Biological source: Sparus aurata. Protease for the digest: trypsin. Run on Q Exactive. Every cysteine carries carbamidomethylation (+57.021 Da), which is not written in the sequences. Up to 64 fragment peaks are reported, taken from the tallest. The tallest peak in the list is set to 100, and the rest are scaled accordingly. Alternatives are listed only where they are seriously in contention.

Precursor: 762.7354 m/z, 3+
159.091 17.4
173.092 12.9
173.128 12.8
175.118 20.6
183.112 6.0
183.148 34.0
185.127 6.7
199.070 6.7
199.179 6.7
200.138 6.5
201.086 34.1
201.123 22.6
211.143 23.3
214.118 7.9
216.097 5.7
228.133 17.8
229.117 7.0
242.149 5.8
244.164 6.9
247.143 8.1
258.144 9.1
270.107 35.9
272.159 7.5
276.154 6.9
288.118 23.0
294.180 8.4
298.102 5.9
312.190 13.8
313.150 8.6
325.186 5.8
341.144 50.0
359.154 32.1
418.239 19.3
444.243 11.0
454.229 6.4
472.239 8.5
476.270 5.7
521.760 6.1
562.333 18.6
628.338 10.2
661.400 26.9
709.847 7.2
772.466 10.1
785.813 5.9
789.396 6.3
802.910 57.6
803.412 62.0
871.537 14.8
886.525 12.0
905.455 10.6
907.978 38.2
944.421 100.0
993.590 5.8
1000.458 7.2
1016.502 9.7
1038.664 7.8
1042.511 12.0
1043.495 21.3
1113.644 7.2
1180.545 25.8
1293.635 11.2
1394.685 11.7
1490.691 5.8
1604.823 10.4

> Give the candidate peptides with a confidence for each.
{"AESAIPIPITLHVPCGPDGSVR": "99%"}

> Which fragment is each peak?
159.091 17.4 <unknown>
173.092 12.9 <a2>
173.128 12.8 <unknown>
175.118 20.6 <y1>
183.112 6.0 <unknown>
183.148 34.0 <int IP-CO>
185.127 6.7 <int AI>
199.070 6.7 <unknown>
199.179 6.7 <unknown>
200.138 6.5 <unknown>
201.086 34.1 <b2>
201.123 22.6 <unknown>
211.143 23.3 <int IP>
214.118 7.9 <unknown>
216.097 5.7 <unknown>
228.133 17.8 <unknown>
229.117 7.0 <unknown>
242.149 5.8 <unknown>
244.164 6.9 <unknown>
247.143 8.1 <unknown>
258.144 9.1 <unknown>
270.107 35.9 <b3-H2O>
272.159 7.5 <int SAI>
276.154 6.9 <unknown>
288.118 23.0 <b3>
294.180 8.4 <int PIT-H2O>
298.102 5.9 <unknown>
312.190 13.8 <int PIT>
313.150 8.6 <unknown>
325.186 5.8 <unknown>
341.144 50.0 <b4-H2O>
359.154 32.1 <b4>
418.239 19.3 <y4>
444.243 11.0 <a5>
454.229 6.4 <b5-H2O>
472.239 8.5 <b5>
476.270 5.7 <unknown>
521.760 6.1 <unknown>
562.333 18.6 <int PITLH>
628.338 10.2 <unknown>
661.400 26.9 <int PITLHV>
709.847 7.2 <unknown>
772.466 10.1 <unknown>
785.813 5.9 <unknown>
789.396 6.3 <unknown>
802.910 57.6 <y15++>
803.412 62.0 <y15++ isotope>
871.537 14.8 <unknown>
886.525 12.0 <unknown>
905.455 10.6 <unknown>
907.978 38.2 <y17++>
944.421 100.0 <y9>
993.590 5.8 <unknown>
1000.458 7.2 <unknown>
1016.502 9.7 <unknown>
1038.664 7.8 <unknown>
1042.511 12.0 <unknown>
1043.495 21.3 <y10>
1113.644 7.2 <unknown>
1180.545 25.8 <y11>
1293.635 11.2 <y12>
1394.685 11.7 <y13>
1490.691 5.8 <unknown>
1604.823 10.4 <y15>

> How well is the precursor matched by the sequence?
The m/z should be 762.7352 in theory, so the error is +0.2 ppm.

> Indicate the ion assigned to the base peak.
Ion y9 is the peak at m/z 944.421: the last 9 residues (PCGPDGSVR), charge 1+.